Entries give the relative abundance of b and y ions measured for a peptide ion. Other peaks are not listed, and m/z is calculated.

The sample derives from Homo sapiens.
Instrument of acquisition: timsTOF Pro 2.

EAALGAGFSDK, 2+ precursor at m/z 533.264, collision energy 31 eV
#1 262.140:15 (y2)
#2 272.124:18 (b3)
#3 349.172:25 (y3)
#4 385.208:11 (b4)
#5 496.240:12 (y4)
#6 553.262:20 (y5)
#7 624.299:18 (y6)
#8 681.320:100 (y7)
#9 794.404:37 (y8)
#10 865.441:7 (y9)
#11 936.479:8 (y10)

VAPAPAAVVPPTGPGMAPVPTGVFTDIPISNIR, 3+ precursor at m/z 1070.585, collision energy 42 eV
#1 339.203:15 (b4)
#2 489.278:25 (y4)
#3 507.293:11 (b6)
#4 578.330:18 (b7)
#5 602.362:25 (y5)
#6 677.398:28 (b8)
#7 699.415:15 (y6)
#8 765.420:95 (y14++)
#9 776.466:100 (b9)
#10 812.499:15 (y7)
#11 814.954:15 (y15++)
#12 863.480:53 (y16++)
#13 873.519:15 (b10)
#14 898.999:17 (y17++)
#15 927.526:16 (y8)
#16 964.519:10 (y18++)
#17 970.572:12 (b11)
#18 1028.573:16 (y9)
#19 1070.067:19 (y21++)
#20 1071.620:15 (b12)
#21 1128.641:7 (b13)
#22 1175.642:22 (y10)
#23 1217.644:41 (y24++)
#24 1267.178:15 (y25++)
#25 1274.710:5 (y11)
#26 1282.715:10 (b15)
#27 1316.712:15 (y26++)
#28 1331.732:10 (y12)
#29 1413.756:10 (b16)
#30 1432.779:12 (y13)
#31 1484.793:22 (b17)
#32 1529.832:5 (y14)
#33 1628.901:5 (y15)
#34 1680.914:9 (b19)

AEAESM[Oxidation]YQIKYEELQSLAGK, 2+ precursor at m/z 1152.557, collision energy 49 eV
#1 275.171:29 (y3)
#2 475.287:18 (y5)
#3 488.199:68 (b5)
#4 603.346:59 (y6)
#5 635.234:63 (b6)
#6 716.430:22 (y7)
#7 798.297:70 (b7)
#8 926.356:46 (b8)
#9 974.515:39 (y9)
#10 1039.440:37 (b9)
#11 1137.579:100 (y10)
#12 1167.535:61 (b10)
#13 1265.674:54 (y11)

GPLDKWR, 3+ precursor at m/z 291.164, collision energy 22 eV
#1 359.206:54 (y5++)
#2 361.198:46 (y2)
#3 489.293:49 (y3)
#4 604.320:100 (y4)
#5 717.404:54 (y5)

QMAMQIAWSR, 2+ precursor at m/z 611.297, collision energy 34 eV
#1 331.143:28 (b3)
#2 448.230:25 (y3)
#3 519.267:93 (y4)
#4 590.242:42 (b5)
#5 632.352:62 (y5)
#6 703.327:26 (b6)
#7 760.410:82 (y6)
#8 891.451:100 (y7)
#9 960.443:52 (b8)
#10 962.488:90 (y8)
#11 1093.528:40 (y9)

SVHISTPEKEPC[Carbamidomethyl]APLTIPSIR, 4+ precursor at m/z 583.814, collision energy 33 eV
#1 187.108:3 (b2)
#2 324.167:35 (b3)
#3 361.695:43 (b7++)
#4 375.235:54 (y3)
#5 437.251:24 (b4)
#6 472.288:100 (y4)
#7 524.283:23 (b5)
#8 554.785:26 (b10++)
#9 585.372:28 (y5)
#10 603.312:26 (b11++)
#11 612.842:30 (y11++)
#12 625.330:22 (b6)
#13 683.327:24 (b12++)
#14 686.420:53 (y6)
#15 718.846:46 (b13++)
#16 767.372:3 (b14++)
#17 799.504:11 (y7)
#18 823.914:41 (b15++)
#19 851.426:10 (b8)
#20 874.438:26 (b16++)
#21 896.556:15 (y8)
#22 948.498:12 (y17++)
#23 979.506:21 (b18++)
#24 979.521:3 (b9)
#25 1079.564:22 (b20++)
#26 1108.563:13 (b10)
#27 1127.624:13 (y10)
#28 1436.684:15 (b13)